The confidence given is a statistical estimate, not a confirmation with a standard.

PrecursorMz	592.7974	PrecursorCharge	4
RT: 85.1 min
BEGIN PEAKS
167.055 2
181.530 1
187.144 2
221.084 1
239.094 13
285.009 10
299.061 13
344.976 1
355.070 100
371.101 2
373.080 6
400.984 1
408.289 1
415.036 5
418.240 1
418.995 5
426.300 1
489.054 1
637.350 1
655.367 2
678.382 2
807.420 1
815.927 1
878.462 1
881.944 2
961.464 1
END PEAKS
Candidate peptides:
- YGIIC[+57.0215]MEDLIHEIYTVGK[+58.0055]R - 40%
Observed mass: 2367.160 Da
Interpreted peaks: 418.24 y3 +GK[+58.0055]R | 637.35 y10^2 | 815.93 y13^2 +EDL | 961.46 y15^2 +C[+57.0215]M | 807.42 y13-NH3^2

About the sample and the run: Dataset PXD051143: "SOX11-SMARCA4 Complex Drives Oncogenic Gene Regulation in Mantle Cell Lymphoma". organism=Homo sapiens. Proximity labeling (BioID2) was used to identify nuclear proteins that interact with the SOX11 transcription factor in a mantle cell lymphoma cell line. Cells expressing doxycycline-inducible BioID2-SOX11 fusion or BioID2 alone were biotin-labelled, and biotinylated nuclear proteins were pulled down with streptavidin, with three biological replicates per condition. Sample details: strain: JVM2; material: nuclear protein extract; genotype: BioID2-SOX11 fusion; treatment: doxycycline 0.1 ug/mL and biotin 50 uM; time: 24 h; extract: streptavidin pull-down of biotinylated proteins. Proteolytic enzyme: trypsin. Acquired on Orbitrap Fusion Lumos with HCD.